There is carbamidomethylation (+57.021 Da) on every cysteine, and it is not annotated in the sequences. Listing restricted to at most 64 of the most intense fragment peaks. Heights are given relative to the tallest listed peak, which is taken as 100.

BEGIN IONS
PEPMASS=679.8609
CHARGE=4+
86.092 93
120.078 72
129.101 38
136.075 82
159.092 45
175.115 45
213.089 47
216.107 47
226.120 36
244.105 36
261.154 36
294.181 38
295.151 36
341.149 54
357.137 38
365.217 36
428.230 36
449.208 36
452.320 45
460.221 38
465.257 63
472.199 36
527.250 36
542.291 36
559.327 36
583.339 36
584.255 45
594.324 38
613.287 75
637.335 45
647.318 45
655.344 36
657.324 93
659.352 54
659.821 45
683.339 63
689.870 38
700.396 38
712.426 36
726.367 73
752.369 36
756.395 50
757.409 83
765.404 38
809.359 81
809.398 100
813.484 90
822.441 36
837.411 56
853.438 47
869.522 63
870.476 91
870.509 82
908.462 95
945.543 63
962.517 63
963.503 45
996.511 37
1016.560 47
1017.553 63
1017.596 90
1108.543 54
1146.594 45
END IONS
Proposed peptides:
  KPLLPYTPGSDVAGVIEAVGDNASAFK: good
Calculated monoisotopic mass: 2715.4119 Da; Error: +0.9 ppm; Explained intensity: 20%; Bonds covered: 9 of 26; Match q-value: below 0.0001; Organism: Homo sapiens; Stretches of unproven order: K1-L4, P5-Y6, P8-I16, E17-A18, V19-G20, N22-S24, F26-K27
Fragment annotation: 294.181: y2, 365.217: y3, 637.335: y6, 752.369: y7, 908.462: y9, 1108.543: y11, 452.320: b4, 712.426: b6, 813.484: b7, 129.101: y1-H2O, 765.404: y16-H2O++, 689.870: b14-H2O++, 136.075: immonium Y

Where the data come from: The sample was taken from Homo sapiens. Proteins were digested with trypsin. For these measurements the instrument was TripleTOF 5600.